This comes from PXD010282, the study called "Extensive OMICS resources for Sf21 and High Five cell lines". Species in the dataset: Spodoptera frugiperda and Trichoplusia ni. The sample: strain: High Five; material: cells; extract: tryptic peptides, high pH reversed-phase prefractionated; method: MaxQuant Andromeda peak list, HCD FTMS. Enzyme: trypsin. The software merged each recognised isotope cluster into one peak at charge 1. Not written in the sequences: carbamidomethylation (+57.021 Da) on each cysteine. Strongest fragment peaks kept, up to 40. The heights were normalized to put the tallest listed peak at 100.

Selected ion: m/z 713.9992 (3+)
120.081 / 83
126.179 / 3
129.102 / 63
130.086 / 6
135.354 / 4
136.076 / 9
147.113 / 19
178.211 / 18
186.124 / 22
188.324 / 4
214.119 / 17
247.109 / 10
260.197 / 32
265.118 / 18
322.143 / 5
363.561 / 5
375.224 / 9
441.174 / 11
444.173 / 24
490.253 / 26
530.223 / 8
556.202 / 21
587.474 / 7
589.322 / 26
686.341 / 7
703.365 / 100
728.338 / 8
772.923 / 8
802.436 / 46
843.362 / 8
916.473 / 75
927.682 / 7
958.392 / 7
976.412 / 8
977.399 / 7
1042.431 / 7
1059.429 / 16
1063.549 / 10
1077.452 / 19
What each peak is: 147.113: y_1+ +K; 260.197: y_2+ +I; 375.224: y_3+ +D; 490.253: y_4+ +D; 589.322: y_5+ +V; 703.365: y_6+ +N; 802.436: y_7+ +V; 916.473: y_8+ +N; 1063.549: y_9+ +F; 976.412: b_8+; 1077.452: b_9+ +T; 129.102: y_1-H2O+; 130.086: y_1-NH3+; 686.341: y_6-NH3+; 728.338: b_6-H2O+; 843.362: b_7-H2O+; 958.392: b_8-H2O+; 1059.429: b_9-H2O+; 530.223: b_9-H2O++; 265.118: a_2+; 186.124: internal NV-CO; 214.119: internal NV; 441.174: internal PNND; 444.173: internal NVDD; 556.202: internal PNNDD; 120.081: imm(F); 136.076: imm(Y)
Match: EYKPNNDDTFNVNVDDIK
Assignment confidence: 95%
Not ruled out: none
Chemical formula: C92H138N24O35
Precursor mass error: +0.1 ppm
Cleavages seen: 10 of 17
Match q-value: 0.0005
Taxon: Trichoplusia ni